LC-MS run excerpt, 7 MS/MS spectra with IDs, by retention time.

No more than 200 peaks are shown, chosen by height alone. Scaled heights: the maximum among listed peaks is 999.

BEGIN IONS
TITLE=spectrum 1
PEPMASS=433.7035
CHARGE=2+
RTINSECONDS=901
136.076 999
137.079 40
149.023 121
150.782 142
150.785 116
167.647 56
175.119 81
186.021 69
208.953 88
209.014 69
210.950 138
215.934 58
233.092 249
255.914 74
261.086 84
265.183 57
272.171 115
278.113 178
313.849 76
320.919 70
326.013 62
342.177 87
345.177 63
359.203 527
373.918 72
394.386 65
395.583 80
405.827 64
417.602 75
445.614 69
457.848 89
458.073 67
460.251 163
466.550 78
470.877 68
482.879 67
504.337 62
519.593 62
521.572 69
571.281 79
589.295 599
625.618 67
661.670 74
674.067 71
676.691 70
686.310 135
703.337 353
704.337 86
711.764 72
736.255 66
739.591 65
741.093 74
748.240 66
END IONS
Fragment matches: immonium Y at 136.076, y5 at 589.295, y3 at 359.203, y6 at 703.337, b2 at 278.113, y4 at 460.251, y6-NH3 at 686.310, y3-NH3 at 342.177, y6 M+1 at 704.337, b2-NH3 at 261.086, y1 at 175.119, y5-H2O at 571.281, immonium Y M+1 at 137.079
Best match: YNETPSR (99%)
Intensity explained: 51%

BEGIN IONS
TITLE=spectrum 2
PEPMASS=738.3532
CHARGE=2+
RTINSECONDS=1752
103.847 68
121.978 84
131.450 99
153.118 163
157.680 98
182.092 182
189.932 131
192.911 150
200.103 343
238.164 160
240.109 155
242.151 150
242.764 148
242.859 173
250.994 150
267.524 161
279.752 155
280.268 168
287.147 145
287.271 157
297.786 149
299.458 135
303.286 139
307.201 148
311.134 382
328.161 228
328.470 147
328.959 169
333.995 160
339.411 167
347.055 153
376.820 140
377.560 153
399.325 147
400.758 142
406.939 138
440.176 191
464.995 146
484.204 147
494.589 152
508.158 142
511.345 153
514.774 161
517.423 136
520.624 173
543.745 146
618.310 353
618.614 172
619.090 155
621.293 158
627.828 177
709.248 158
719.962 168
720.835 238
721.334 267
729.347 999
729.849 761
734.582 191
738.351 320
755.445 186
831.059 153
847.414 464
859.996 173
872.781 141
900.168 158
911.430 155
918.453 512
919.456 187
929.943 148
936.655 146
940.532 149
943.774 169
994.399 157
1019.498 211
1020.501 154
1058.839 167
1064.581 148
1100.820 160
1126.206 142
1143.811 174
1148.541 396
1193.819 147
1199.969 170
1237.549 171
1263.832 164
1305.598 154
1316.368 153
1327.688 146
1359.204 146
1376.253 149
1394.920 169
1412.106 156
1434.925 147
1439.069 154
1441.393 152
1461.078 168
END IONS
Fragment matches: p-H2O^2+ at 729.347, p-H2O^2+ M+1 at 729.849, y9 at 918.453, y8 at 847.414, y11 at 1148.541, b3-NH3 at 311.134, y6 at 618.310, b2 at 200.103, p^2+ at 738.351, b3 at 328.161, y10 at 1019.498, b4-NH3 at 440.176, y9 M+1 at 919.456, b2-H2O at 182.092, y10 M+1 at 1020.501
Best match: QAQETATQAEEAAK (90%)
Intensity explained: 31%

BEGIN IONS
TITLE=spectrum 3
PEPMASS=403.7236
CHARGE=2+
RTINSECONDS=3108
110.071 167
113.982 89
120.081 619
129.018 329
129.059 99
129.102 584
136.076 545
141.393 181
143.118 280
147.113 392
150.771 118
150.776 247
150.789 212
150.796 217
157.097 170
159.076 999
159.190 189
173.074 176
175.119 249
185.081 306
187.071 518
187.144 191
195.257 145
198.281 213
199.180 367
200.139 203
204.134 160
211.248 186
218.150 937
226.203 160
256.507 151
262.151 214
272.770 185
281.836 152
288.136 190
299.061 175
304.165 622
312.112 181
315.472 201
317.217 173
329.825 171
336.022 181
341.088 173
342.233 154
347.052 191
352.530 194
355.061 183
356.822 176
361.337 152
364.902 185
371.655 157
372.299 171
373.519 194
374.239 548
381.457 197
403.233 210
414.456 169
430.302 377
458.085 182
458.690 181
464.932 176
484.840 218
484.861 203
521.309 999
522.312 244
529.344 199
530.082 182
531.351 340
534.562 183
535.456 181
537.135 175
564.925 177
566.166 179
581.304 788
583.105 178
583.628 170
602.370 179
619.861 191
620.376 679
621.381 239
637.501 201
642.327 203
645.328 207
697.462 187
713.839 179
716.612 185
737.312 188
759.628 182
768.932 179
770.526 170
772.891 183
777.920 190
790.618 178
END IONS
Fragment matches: y5 at 521.309, a2 at 159.076, y2 at 218.150, y6 at 620.376, int VFG at 304.165, immonium F at 120.081, y1-H2O at 129.102, y4 at 374.239, b2 at 187.071, y1 at 147.113, y5 M+1 at 522.312, y6 M+1 at 621.381, int VFGV at 403.233, y2-H2O at 200.139, b7-H2O at 642.327, y3 at 317.217
Best match: DAVFGVAK (99%)
Intensity explained: 34%

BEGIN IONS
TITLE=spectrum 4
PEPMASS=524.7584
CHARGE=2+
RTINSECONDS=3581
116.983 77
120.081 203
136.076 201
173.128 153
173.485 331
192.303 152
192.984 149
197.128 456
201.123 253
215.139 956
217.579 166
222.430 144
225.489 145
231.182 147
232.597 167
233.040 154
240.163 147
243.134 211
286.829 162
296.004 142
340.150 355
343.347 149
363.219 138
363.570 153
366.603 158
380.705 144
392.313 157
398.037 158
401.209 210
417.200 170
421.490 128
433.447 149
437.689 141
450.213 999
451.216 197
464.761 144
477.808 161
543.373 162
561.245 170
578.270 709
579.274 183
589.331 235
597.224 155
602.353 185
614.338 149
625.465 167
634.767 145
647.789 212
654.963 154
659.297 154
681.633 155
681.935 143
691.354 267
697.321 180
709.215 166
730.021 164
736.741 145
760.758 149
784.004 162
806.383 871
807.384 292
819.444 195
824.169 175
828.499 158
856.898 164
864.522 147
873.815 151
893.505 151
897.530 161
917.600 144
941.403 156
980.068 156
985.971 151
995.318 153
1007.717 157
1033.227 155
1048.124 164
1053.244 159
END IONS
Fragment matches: y4 at 450.213, a2 at 215.139, y7 at 806.383, y5 at 578.270, b3-H2O at 340.150, y7 M+1 at 807.384, y6 at 691.354, b2 at 243.134, y4 M+1 at 451.216, y5 M+1 at 579.274, y5-NH3 at 561.245
Best match: EIDLQGMSR (99%)
Intensity explained: 32%

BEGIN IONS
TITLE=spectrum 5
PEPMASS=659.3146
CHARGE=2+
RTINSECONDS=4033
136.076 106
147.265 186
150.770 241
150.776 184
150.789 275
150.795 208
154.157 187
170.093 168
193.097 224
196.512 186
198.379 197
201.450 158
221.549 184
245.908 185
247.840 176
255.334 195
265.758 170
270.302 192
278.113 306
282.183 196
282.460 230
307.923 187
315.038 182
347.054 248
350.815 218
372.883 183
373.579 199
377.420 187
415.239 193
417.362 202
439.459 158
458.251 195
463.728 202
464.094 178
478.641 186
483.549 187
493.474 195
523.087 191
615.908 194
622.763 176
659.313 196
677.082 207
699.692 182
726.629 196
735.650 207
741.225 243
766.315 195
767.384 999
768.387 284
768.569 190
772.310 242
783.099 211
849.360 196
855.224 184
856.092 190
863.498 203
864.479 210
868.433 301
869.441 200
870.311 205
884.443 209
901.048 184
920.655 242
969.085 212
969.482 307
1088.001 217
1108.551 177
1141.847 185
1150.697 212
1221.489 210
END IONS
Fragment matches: y6 at 767.384, y8 at 969.482, b3 at 278.113, y7 at 868.433, y6 M+1 at 768.387, a2 at 193.097, y7 M+1 at 869.441, p^2+ at 659.313, y3 at 458.251, immonium Y at 136.076
Best match: GYGATTPPDWPR (90%)
Intensity explained: 21%

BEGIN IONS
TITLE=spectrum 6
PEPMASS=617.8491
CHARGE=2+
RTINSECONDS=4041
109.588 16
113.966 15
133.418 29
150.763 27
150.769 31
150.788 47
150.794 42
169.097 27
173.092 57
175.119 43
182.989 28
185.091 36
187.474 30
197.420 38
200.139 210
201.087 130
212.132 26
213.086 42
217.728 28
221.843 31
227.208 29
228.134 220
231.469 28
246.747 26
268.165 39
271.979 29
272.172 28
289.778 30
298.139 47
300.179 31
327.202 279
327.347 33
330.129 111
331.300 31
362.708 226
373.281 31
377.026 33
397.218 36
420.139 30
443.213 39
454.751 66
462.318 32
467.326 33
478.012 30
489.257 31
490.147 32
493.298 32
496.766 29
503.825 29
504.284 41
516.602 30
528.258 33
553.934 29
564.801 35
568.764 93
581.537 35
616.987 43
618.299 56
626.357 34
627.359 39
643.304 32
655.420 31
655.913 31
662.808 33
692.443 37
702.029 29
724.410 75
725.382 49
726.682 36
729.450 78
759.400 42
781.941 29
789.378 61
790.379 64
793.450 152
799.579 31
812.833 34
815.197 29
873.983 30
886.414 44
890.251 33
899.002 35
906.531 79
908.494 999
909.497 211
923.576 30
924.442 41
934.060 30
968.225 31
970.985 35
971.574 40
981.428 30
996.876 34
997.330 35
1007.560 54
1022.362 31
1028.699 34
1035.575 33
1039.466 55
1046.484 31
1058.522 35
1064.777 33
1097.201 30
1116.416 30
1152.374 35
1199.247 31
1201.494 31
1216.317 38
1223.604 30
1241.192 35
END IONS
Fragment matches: y9 at 908.494, b3 at 327.202, y7^2+ at 362.708, b2 at 228.134, y9 M+1 at 909.497, a2 at 200.139, y7 at 724.410, y9^2+ at 454.751, y10 at 1007.560, y1 at 175.119, y10^2+ at 504.284, y6 at 627.359, y8-H2O^2+ at 397.218
Best match: NLVPSPPGNIAR (90%)
Intensity explained: 40%

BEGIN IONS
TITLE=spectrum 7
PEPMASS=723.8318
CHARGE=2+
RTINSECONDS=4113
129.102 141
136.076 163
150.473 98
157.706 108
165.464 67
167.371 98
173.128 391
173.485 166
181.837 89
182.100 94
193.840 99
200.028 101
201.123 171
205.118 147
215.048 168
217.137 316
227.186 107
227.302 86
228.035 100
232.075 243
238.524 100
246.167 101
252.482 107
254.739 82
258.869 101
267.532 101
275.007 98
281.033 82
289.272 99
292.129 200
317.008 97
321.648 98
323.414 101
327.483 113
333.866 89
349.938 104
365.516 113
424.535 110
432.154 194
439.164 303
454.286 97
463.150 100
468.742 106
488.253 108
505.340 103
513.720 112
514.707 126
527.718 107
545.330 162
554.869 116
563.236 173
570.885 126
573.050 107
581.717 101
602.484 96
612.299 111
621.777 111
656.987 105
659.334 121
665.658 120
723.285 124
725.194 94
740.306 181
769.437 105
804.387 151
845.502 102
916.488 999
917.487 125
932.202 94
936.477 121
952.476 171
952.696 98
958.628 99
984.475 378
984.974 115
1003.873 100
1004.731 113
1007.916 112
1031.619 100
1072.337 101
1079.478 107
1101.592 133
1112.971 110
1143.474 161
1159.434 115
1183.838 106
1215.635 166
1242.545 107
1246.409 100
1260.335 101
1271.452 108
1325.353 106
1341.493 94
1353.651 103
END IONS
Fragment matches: b3 at 439.164, b2 at 292.129, b6 at 740.306, immonium Y at 136.076, b11 at 1143.474, y2 at 205.118, b12 at 1242.545, b11-CH4SO at 1079.478
Best match: YQM(ox)PGFSSGTAVVS (90%)
Intensity explained: 11%

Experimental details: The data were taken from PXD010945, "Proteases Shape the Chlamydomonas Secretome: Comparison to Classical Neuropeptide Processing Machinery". The sample was sourced from Chlamydomonas reinhardtii. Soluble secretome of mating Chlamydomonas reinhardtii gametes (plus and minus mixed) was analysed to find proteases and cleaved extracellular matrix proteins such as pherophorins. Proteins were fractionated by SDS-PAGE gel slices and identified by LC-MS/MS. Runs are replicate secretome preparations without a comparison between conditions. Conditions of this sample: material: soluble secretome of mating gametes; extract: SDS-PAGE gel slice, tryptic digest. The digestion used trypsin. Tandem mass spectra were obtained on Orbitrap Fusion.